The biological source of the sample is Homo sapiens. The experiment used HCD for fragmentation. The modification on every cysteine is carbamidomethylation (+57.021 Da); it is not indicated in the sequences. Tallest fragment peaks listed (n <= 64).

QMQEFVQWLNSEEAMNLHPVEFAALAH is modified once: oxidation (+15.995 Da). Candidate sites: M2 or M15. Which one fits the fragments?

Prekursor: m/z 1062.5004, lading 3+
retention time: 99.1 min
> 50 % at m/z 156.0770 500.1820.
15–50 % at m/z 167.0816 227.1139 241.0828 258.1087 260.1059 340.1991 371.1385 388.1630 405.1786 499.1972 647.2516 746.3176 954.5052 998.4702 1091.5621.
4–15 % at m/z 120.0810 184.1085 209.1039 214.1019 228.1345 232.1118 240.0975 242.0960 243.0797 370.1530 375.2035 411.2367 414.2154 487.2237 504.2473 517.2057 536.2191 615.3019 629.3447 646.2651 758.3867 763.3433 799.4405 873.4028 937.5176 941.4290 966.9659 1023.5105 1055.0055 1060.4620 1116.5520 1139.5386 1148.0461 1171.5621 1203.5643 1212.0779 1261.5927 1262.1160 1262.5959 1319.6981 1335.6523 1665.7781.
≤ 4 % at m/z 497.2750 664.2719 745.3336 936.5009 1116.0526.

Site = M15; peptide = QMQEFVQWLNSEEAM[Oxidation]NLHPVEFAALAH. The modification must be on M15, not on M2, to fit b2 at 260.1059, b3 at 388.1630 and y18++ at 998.4702.

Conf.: confident, 99%
Ion assignments: 156.0770 y1 | 227.1139 y2 | 340.1991 y3 | 411.2367 y4 | 629.3447 y6 | 758.3867 y7 | 954.5052 y9 | 1091.5621 y10 | 1665.7781 y15 | 941.4290 y17++ | 998.4702 y18++ | 1055.0055 y19++ | 1148.0461 y20++ | 1212.0779 y21++ | 1261.5927 y22++ | 260.1059 b2 | 388.1630 b3 | 517.2057 b4 | 664.2719 b5 | 763.3433 b6 | 209.1039 y2-H2O | 936.5009 y9-H2O | 1116.0526 y20-CH4SO++ | 1139.5386 y20-NH3++ | 1203.5643 y21-NH3++ | 242.0960 b2-H2O | 243.0797 b2-NH3 | 370.1530 b3-H2O | 371.1385 b3-NH3 | 499.1972 b4-H2O | 500.1820 b4-NH3 | 646.2651 b5-H2O | 647.2516 b5-NH3 | 745.3336 b6-H2O | 746.3176 b6-NH3 | 873.4028 b7-H2O | 1060.4620 b8-NH3 | 232.1118 a2 | 228.1345 VQ internal | 240.0975 QE-H2O internal | 258.1087 QE internal | 375.2035 FVQ internal | 405.1786 QEF internal | 414.2154 VQW internal | 504.2473 QEFV internal | 536.2191 MQEF internal | 120.0810 immonium F | 1116.5520 y20-CH4SO++ 13C